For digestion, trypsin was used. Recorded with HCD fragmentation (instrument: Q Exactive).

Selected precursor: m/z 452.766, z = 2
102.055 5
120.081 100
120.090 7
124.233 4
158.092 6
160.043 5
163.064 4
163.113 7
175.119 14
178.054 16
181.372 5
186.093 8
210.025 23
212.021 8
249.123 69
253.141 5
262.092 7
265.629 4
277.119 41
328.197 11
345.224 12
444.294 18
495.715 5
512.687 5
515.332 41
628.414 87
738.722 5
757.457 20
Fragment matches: 175.119 is y1, 345.224 is y3, 444.294 is y4, 515.332 is y5, 628.414 is y6, 757.457 is y7, 277.119 is b2, 158.092 is y1-NH3, 328.197 is y3-NH3, 249.123 is a2, 102.055 is immonium E, 120.081 is immonium F
Top candidate: FELAVGLR [80%]; else FEIAVGLR [20%]
Neutral mass: 903.517 Da